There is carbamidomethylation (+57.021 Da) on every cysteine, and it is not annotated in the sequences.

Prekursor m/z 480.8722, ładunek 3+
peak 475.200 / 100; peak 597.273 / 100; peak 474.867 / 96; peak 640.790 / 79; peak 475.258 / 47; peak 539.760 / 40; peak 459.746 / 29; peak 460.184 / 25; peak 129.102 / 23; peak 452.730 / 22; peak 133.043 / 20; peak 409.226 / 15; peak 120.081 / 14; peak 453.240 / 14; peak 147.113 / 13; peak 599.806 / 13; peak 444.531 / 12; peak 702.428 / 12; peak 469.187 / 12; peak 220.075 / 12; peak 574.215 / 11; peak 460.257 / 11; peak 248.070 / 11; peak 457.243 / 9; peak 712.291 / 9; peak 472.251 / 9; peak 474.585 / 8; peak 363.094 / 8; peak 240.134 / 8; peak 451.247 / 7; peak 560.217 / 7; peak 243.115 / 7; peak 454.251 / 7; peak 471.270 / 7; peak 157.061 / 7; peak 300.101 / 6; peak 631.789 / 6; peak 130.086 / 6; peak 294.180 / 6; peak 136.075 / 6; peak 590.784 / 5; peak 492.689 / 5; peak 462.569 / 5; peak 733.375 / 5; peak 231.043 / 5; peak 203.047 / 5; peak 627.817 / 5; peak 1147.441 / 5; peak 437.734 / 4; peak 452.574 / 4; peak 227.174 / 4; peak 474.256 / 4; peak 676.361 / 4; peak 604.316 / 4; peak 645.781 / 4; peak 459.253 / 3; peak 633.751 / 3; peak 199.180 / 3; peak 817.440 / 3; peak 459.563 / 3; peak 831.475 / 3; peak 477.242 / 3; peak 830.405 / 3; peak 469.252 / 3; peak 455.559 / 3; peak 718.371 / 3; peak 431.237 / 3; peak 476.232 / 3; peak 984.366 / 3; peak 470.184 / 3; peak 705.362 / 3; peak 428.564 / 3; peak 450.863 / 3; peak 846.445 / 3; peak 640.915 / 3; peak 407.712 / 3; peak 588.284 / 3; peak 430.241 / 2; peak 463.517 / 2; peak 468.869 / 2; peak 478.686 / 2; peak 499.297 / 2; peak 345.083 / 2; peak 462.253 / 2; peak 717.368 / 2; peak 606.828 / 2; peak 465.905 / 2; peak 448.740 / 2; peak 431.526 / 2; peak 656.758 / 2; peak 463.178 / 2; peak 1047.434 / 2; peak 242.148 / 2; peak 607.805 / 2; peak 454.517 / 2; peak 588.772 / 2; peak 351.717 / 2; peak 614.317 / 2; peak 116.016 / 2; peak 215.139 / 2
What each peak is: y(1) +K 147.113, y(2) +F 294.180, y(3) +Y 457.243, y(4) +F 604.316, y(5) +T 705.362, y(6)++ +R 431.237, y(7)++ +G 459.746, y(8)++ +C 539.760, y(9)++ +D 597.273, y(10)++ +S 640.790, b(2) +CS 248.070, b(3) +D 363.094, b(8) 984.366, b(8)++ 492.689, b(9) +Y 1147.441, b(9)++ 574.215, y(1)-H2O 129.102, y(1)-NH3 130.086, y(9)-NH3++ 588.772, y(10)-H2O++ 631.789, b(3)-H2O 345.083, a(1) 133.043, a(2) 220.075, prec-H2O+++ 474.867, prec-NH3+++ 475.200, F immonium 120.081, Y immonium 136.075
Putative peptide: CSDCGRTFYFK (0.99)
Mods: only the fixed ones | Elemental formula: C62H89N17O19S2 | Calculated mass: 1439.5962 Da | Cleavages seen: 10 of 10 | Neutral mass: 1439.595 Da

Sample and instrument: Recorded for this sample: run type: standard. Fragmentation technique: HCD. No biological sample was used; the peptides were synthesised.